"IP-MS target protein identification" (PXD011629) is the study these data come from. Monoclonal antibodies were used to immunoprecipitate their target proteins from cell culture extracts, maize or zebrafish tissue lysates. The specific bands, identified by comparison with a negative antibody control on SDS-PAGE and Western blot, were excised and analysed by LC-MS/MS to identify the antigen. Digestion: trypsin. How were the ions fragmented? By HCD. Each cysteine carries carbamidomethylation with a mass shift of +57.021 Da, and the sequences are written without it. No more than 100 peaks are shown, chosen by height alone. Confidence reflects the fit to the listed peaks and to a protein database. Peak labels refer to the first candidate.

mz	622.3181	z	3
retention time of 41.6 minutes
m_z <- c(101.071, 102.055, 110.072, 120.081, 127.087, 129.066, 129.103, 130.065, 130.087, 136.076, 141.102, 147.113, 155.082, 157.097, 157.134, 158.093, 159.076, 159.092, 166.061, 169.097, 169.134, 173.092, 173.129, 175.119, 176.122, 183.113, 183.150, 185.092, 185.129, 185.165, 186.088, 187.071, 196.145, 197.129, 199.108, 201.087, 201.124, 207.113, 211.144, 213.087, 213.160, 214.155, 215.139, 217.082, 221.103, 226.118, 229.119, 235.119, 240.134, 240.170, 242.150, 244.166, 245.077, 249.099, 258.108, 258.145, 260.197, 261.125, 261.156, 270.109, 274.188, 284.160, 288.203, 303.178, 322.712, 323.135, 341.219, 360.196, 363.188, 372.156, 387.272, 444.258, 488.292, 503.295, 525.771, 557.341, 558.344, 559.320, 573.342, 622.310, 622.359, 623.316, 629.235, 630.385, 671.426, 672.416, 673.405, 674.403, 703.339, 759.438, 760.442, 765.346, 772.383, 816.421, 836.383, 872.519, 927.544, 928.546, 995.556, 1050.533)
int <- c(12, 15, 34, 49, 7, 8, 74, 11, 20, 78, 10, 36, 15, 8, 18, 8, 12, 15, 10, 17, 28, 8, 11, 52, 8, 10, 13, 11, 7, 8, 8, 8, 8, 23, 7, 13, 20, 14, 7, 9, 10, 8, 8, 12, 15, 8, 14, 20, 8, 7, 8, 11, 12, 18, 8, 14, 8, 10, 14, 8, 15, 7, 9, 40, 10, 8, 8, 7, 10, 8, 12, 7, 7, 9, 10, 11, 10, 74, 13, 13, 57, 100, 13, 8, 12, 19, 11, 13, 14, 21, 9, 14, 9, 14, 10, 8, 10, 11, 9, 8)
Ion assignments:
| m/z | ion |
|---|---|
| 147.113 | y1 +K |
| 261.156 | y2 +N |
| 765.346 | y6 |
| 836.383 | y7 +A |
| 185.129 | b2 +AI |
| 573.342 | b5 +KM(ox)L |
| 672.416 | b6 +V |
| 129.103 | y1-H2O |
| 130.087 | y1-NH3 |
| 772.383 | y7-CH4SO |
| 157.134 | a2 |
| 102.055 | imm E |
Sequence: AIKM(ox)LVLDEADEM(ox)LNK, 90%
PTMs: oxidation on M4 and oxidation on M13
Theoretical neutral mass: 1863.9322 Da
Explained intensity: 16%
Order taken from the database: A1-I2, K3-L5, L7-E9, D11-L14